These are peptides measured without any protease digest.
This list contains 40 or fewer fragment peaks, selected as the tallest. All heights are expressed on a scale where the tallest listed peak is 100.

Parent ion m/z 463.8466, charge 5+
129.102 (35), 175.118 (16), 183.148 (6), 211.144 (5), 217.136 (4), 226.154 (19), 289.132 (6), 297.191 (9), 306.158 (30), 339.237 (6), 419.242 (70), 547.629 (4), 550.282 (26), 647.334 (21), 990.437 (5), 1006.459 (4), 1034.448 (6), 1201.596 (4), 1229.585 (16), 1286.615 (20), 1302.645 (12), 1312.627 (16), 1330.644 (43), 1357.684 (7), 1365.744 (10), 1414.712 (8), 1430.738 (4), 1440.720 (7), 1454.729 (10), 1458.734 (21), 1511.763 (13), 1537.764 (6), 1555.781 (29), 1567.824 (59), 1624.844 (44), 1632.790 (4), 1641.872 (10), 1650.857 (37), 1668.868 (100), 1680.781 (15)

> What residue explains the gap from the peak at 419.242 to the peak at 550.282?
The gap equals 131.040 and corresponds to methionine (M), which has a residue mass of 131.040.

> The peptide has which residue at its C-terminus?
Arginine (R)

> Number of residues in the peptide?
20 amino acid residues.

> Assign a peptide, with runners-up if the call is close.
1. LPKPAKPMSQMRMATPMLMR, confident

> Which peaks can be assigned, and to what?
175.118 = y1; 183.148 = a2; 211.144 = b2; 226.154 = internal PK; 289.132 = y2-NH3; 297.191 = internal KPA; 306.158 = y2; 339.237 = b3; 419.242 = y3; 550.282 = y4; 647.334 = y5; 1365.744 = b12; 1567.824 = b14; 1650.857 = b15-H2O; 1668.868 = b15; 1680.781 = y14

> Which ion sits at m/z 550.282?
The peak at m/z 550.282 is the ion y4, which here means the last 4 residues (MLMR), charge 1+.

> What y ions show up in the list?
y1, y2, y3, y4, y5 and y14.

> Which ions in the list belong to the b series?
b2, b3, b12, b14 and b15.